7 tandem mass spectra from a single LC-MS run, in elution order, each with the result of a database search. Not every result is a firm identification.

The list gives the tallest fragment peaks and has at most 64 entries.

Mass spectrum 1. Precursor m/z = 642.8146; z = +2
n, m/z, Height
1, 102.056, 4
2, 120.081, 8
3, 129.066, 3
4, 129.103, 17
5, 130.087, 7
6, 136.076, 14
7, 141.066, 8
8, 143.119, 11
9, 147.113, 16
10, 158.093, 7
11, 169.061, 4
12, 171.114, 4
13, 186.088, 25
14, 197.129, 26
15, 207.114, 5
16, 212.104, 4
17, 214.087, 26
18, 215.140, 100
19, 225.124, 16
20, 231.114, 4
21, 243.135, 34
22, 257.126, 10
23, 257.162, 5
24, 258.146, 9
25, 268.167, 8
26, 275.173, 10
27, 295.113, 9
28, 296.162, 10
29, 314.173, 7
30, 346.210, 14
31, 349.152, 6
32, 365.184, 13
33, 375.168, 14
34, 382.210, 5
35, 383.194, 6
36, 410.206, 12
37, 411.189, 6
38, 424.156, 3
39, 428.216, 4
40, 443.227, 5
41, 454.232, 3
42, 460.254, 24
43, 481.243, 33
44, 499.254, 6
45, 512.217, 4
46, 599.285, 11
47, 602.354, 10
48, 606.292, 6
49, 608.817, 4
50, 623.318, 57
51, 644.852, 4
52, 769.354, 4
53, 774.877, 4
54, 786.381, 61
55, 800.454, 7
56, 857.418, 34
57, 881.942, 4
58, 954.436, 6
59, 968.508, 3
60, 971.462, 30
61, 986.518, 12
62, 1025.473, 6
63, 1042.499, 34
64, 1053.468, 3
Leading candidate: ELANAYYNAQK (0.99)
Fragment assignments: 147.113 = y1 | 275.173 = y2 | 346.210 = y3 | 460.254 = y4 | 623.318 = y5 | 786.381 = y6 | 857.418 = y7 | 971.462 = y8 | 1042.499 = y9 | 243.135 = b2 | 314.173 = b3 | 428.216 = b4 | 499.254 = b5 | 129.103 = y1-H2O | 130.087 = y1-NH3 | 257.162 = y2-H2O | 258.146 = y2-NH3 | 443.227 = y4-NH3 | 606.292 = y5-NH3 | 769.354 = y6-NH3 | 954.436 = y8-NH3 | 1025.473 = y9-NH3 | 225.124 = b2-H2O | 296.162 = b3-H2O | 410.206 = b4-H2O | 411.189 = b4-NH3 | 481.243 = b5-H2O | 102.056 = a1 | 215.140 = a2 | 158.093 = int(AN-CO) | 186.088 = int(AN) | 257.126 = int(ANA) | 349.152 = int(NAY) | 512.217 = int(NAYY) | 136.076 = imm(Y)

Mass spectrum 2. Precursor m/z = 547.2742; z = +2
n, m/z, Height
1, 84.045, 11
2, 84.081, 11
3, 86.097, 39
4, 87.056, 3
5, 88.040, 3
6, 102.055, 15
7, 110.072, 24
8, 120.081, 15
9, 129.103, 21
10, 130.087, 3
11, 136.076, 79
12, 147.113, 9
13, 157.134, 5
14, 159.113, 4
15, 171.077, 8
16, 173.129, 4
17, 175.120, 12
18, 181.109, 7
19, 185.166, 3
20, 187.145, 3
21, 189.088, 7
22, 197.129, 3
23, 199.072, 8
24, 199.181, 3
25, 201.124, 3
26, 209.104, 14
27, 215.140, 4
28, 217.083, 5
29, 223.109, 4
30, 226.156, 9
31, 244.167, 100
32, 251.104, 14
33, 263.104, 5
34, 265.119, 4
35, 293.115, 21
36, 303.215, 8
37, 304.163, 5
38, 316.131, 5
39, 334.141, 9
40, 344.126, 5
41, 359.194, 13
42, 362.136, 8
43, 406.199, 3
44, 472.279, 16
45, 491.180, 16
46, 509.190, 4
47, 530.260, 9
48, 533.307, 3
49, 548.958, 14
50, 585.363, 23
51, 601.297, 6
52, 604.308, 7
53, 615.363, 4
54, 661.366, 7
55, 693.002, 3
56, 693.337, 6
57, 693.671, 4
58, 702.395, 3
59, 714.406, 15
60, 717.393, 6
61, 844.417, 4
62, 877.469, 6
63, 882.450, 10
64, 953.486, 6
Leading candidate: ESYEIIDPK (0.99)
Fragment assignments: 147.113 = y1 | 244.167 = y2 | 359.194 = y3 | 472.279 = y4 | 585.363 = y5 | 714.406 = y6 | 877.469 = y7 | 217.083 = b2 | 509.190 = b4 | 129.103 = y1-H2O | 130.087 = y1-NH3 | 226.156 = y2-H2O | 199.072 = b2-H2O | 362.136 = b3-H2O | 491.180 = b4-H2O | 102.055 = a1 | 189.088 = a2 | 223.109 = int(SY-CO) | 251.104 = int(SY) | 265.119 = int(YE-CO) | 293.115 = int(YE) | 406.199 = int(YEI) | 84.045 = imm(E-H2O) | 84.081 = imm(K-NH3) | 86.097 = imm(L/I) | 88.040 = imm(D) | 136.076 = imm(Y)

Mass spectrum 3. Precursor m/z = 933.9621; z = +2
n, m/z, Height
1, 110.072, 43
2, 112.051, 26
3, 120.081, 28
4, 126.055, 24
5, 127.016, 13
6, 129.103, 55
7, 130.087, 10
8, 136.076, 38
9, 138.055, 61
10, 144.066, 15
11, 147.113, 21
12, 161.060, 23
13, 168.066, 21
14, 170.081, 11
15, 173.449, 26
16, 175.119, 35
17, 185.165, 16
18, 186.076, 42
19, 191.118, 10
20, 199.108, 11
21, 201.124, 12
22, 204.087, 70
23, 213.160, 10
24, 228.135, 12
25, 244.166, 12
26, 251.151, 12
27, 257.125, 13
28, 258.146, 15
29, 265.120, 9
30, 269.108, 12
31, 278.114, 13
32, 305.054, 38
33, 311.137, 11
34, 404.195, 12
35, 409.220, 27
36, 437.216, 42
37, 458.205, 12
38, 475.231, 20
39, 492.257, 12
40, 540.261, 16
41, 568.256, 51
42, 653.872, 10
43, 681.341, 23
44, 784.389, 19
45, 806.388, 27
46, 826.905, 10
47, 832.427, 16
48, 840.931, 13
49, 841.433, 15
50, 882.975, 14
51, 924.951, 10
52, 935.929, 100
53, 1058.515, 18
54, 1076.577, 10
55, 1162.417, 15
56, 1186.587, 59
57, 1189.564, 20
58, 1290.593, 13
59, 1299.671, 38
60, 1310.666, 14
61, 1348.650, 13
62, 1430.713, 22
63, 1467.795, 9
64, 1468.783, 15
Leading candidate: GELHMIGATTFNEYRK (0.90)
Fragment assignments: 147.113 = y1 | 1186.587 = y10 | 1299.671 = y11 | 1430.713 = y12 | 784.389 = y13++ | 840.931 = y14++ | 437.216 = b4 | 568.256 = b5 | 681.341 = b6 | 129.103 = y1-H2O | 130.087 = y1-NH3 | 409.220 = a4 | 540.261 = a5 | 924.951 = parent-H2O++ | 110.072 = imm(H) | 120.081 = imm(F) | 136.076 = imm(Y) | 841.433 = y14++ M+1

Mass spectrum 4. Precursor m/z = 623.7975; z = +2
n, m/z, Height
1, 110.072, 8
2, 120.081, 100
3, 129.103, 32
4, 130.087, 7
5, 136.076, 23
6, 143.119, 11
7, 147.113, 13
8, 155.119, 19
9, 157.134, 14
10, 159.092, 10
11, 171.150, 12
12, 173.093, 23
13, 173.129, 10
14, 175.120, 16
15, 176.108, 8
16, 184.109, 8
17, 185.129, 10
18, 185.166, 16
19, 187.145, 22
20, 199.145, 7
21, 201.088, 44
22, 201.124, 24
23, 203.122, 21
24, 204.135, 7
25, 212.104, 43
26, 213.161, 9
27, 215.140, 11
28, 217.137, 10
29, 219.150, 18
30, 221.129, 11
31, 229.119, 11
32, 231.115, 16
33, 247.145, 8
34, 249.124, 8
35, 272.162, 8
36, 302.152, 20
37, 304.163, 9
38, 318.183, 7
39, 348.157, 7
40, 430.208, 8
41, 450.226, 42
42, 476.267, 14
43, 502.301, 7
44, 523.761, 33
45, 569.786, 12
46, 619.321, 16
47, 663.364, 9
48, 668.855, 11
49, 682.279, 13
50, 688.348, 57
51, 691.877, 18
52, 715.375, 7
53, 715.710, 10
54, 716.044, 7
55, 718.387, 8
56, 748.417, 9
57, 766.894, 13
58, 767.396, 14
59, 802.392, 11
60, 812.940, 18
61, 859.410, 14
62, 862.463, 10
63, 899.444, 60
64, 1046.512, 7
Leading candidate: AEFPNPDGMLR (0.99)
Fragment assignments: 175.120 = y1 | 476.267 = y4 | 688.348 = y6 | 802.392 = y7 | 899.444 = y8 | 450.226 = y8++ | 1046.512 = y9 | 523.761 = y9++ | 201.088 = b2 | 348.157 = b3 | 173.093 = a2 | 120.081 = imm(F)

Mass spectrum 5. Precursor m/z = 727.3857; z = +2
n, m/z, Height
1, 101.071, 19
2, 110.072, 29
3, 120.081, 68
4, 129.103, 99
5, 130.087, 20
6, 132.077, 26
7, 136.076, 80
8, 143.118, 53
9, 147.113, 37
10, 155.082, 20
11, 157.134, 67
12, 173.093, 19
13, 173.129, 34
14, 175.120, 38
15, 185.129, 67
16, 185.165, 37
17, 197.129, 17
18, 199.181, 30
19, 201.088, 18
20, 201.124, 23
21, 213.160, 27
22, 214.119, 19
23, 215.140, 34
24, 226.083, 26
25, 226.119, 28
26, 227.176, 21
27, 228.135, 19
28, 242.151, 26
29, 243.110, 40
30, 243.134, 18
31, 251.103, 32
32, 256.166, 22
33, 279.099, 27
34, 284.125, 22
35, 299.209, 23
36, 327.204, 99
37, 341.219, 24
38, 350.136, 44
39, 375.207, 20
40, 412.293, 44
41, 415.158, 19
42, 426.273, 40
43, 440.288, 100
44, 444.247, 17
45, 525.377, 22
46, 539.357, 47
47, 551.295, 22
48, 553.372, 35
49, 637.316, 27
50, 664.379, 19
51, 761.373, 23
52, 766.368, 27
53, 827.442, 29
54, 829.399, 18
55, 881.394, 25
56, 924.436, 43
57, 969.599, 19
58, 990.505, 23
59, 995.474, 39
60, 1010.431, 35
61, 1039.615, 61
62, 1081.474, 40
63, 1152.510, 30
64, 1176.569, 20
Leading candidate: NQGDPGAVVNILEK (0.60)
Fragment assignments: 147.113 = y1 | 1039.615 = y10 | 243.110 = b2 | 415.158 = b4 | 129.103 = y1-H2O | 130.087 = y1-NH3 | 226.083 = b2-NH3 | 101.071 = imm(Q)

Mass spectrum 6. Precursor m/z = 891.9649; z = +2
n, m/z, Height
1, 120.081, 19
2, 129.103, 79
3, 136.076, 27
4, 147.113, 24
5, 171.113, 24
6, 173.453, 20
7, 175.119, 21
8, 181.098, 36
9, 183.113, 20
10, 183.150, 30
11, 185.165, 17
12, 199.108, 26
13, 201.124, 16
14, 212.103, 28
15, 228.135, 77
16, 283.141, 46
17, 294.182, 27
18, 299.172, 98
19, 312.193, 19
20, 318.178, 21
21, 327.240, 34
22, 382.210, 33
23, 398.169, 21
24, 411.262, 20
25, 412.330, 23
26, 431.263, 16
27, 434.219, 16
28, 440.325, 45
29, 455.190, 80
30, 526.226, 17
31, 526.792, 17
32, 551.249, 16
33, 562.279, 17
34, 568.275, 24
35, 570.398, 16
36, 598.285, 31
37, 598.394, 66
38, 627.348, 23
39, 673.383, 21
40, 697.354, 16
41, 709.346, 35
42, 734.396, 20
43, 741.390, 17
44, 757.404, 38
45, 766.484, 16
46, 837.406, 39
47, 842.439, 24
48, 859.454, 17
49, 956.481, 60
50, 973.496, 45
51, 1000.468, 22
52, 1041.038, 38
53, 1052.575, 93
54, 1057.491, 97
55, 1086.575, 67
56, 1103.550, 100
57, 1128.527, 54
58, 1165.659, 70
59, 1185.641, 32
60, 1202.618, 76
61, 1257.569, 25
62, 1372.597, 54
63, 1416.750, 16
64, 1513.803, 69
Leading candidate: VTDPNAVINADELLNGK (0.99)
Fragment assignments: 147.113 = y1 | 318.178 = y3 | 431.263 = y4 | 673.383 = y6 | 859.454 = y8 | 973.496 = y9 | 1086.575 = y10 | 1185.641 = y11 | 734.396 = y14++ | 842.439 = y16++ | 201.124 = b2 | 598.285 = b6 | 697.354 = b7 | 129.103 = y1-H2O | 183.113 = b2-H2O
Looks chimeric with: LNALDEAGYQFQQMR (2+), giving 175.119 = y1 | 228.135 = b2 | 299.172 = b3 | 434.219 = y3 | 562.279 = y4 | 709.346 = y5 | 837.406 = y6 | 1000.468 = y7 | 1057.491 = y8 | 1128.527 = y9 | 1257.569 = y10 | 1372.597 = y11

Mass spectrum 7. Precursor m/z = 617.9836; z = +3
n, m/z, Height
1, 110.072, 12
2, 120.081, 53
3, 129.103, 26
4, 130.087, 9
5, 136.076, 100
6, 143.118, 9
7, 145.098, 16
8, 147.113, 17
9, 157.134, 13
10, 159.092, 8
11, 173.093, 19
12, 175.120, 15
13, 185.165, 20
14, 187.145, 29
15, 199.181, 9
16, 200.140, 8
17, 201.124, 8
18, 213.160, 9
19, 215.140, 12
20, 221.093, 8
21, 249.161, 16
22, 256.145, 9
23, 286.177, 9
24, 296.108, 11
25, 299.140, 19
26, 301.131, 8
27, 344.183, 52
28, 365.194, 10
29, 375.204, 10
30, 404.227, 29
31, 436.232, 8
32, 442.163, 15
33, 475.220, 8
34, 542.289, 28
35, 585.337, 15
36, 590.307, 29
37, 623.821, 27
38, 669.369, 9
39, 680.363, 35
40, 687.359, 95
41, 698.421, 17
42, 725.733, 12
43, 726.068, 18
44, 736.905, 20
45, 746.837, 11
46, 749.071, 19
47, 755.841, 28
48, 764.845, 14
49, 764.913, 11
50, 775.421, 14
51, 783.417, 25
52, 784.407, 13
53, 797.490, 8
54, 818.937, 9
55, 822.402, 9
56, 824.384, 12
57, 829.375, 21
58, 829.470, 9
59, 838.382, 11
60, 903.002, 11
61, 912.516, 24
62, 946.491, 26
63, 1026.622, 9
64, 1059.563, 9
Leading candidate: ESYLLYHEELESLVK (0.90)
Fragment assignments: 147.113 = y1 | 542.289 = y9++ | 623.821 = y10++ | 680.363 = y11++ | 736.905 = y12++ | 129.103 = y1-H2O | 130.087 = y1-NH3 | 215.140 = y4-NH3++ | 475.220 = b4-H2O | 110.072 = imm(H) | 136.076 = imm(Y)

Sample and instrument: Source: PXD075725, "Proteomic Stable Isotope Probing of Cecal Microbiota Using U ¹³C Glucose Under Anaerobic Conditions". Proteomic stable isotope probing was used to identify active members of mouse cecal microbiota that assimilate carbon from glucose. Cecal microbiota were incubated anaerobically in deoxygenated M9 medium with 100% U-13C glucose, and proteins were analysed by metaproteomics to measure 13C incorporation. Proteins extracted from anaerobic cultures, FASP trypsin digestion (30 kDa filters), desalted; 1 µg peptides on XSelect CSH C18 nanoLC, 90 min gradient, Orbitrap Fusion DDA, HCD MS2 at 30,000 resolution, 5 m/z isolation window. Experimental condition: organism: mouse cecal microbiota; treatment: 100% U-13C glucose labelling; medium: deoxygenated M9 medium with 0.3 g/L sodium thioglycolate; setting: anaerobic incubation. Proteolysis was carried out with trypsin. Fragment spectra were generated by HCD and measured on Orbitrap Fusion Lumos.